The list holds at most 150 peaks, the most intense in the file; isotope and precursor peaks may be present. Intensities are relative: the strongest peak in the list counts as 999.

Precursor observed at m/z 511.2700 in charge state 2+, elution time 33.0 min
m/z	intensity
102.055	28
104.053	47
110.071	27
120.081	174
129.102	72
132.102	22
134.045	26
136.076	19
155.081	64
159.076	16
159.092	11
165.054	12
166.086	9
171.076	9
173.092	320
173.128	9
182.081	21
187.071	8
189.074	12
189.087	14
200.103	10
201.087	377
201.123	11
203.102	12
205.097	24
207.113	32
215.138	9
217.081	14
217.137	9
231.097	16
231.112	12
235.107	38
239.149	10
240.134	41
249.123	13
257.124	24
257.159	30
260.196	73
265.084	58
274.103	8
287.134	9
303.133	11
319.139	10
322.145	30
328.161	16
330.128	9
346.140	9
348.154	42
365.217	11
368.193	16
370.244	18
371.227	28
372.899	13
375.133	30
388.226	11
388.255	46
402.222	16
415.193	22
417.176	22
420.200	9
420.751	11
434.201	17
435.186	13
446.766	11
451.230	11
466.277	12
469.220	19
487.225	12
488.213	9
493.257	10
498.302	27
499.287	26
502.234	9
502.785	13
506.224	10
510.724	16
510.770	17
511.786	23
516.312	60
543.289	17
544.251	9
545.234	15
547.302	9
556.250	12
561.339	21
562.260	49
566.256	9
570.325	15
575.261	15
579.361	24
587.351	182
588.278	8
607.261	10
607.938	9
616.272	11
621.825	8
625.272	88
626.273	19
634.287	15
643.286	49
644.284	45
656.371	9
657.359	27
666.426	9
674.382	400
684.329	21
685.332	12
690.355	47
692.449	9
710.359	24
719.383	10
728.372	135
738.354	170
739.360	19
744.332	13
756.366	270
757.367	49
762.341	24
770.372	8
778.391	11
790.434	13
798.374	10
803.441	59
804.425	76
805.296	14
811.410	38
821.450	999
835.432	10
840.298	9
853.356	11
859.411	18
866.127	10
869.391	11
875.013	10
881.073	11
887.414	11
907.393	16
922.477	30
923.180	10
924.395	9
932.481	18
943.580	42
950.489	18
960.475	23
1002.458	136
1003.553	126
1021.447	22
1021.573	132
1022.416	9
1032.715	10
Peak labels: 132.102 (y1); 260.196 (y2); 388.255 (y3); 516.312 (y4); 587.351 (y5); 674.382 (y6); 821.450 (y7); 950.489 (y8); 201.087 (b2); 348.154 (b3); 435.186 (b4); 506.224 (b5); 634.287 (b6); 762.341 (b7); 370.244 (y3-H2O); 371.227 (y3-NH3); 498.302 (y4-H2O); 499.287 (y4-NH3); 570.325 (y5-NH3); 656.371 (y6-H2O); 657.359 (y6-NH3); 803.441 (y7-H2O); 804.425 (y7-NH3); 402.222 (y7-H2O(2+)); 932.481 (y8-H2O); 417.176 (b4-H2O); 488.213 (b5-H2O); 616.272 (b6-H2O); 744.332 (b7-H2O); 173.092 (a2); 159.076 (internal SA); 200.103 (internal AQ); 207.113 (internal FS-CO); 235.107 (internal FS); 257.124 (internal QQ); 257.159 (internal QK); 287.134 (internal SAQ); 328.161 (internal AQQ); 415.193 (internal SAQQ); 434.201 (internal FSAQ); 102.055 (imm E); 120.081 (imm F)
Hits:
#1 AEFSAQQKL (high)
Cleavages seen: 8 of 8; Protein: Fas-binding factor 1 (FBF1, Q8TES7); Position in protein: 888-896; Neutral mass: 1020.525 Da; Order taken from the database: none

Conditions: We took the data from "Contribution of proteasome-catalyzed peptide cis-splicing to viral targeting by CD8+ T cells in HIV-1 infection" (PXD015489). Species sampled: Homo sapiens. Recorded for this sample: strain: C8166; material: T cell line cells; treatment: HIV-1 IIIB infection; extract: HLA class I-bound peptides (W6/32 immunoprecipitation). The peptides were measured without protease digestion. Instrument of acquisition: Orbitrap Fusion Lumos.